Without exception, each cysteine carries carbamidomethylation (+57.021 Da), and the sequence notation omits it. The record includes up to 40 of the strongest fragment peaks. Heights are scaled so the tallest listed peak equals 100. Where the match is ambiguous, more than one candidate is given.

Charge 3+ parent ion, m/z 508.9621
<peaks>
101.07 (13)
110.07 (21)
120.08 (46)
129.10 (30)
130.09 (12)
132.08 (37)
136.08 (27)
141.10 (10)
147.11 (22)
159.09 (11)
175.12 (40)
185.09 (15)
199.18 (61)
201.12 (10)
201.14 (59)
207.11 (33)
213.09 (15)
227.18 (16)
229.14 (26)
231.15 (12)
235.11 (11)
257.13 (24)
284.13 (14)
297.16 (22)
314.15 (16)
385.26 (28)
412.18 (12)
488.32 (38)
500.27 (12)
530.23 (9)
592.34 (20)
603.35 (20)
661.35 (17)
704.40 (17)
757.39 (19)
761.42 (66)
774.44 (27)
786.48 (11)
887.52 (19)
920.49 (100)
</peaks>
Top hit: IIDPAQLIEEQKK 99%
PTMs: none
Calculated monoisotopic mass: 1523.8559 Da
Backbone bonds with an ion: 6 of 12
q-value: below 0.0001
From protein: Altered inheritance of mitochondria protein 36, mitochondrial (AIM36, Q5ALN1)
Residues: 149-161
Organism: Candida albicans
Precursor neutral mass: 1523.864 Da
Residues whose order the peaks leave open: P4-Q6, E9-K12
Assigned peaks: {"101.07": "imm. Q", "129.10": "y1-H2O", "130.09": "y1-NH3", "147.11": "y1", "199.18": "a2", "227.18": "b2", "385.26": "y3-H2O", "592.34": "y10++", "661.35": "y5", "774.44": "y6", "887.52": "y7"}

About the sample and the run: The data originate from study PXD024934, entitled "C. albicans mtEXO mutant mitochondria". The sample was obtained from Candida albicans. Conditions of this sample: material: isolated mitochondria; extract: FASP trypsin digest. Protease used: trypsin. Spectra from LTQ Orbitrap Elite, fragmentation method HCD.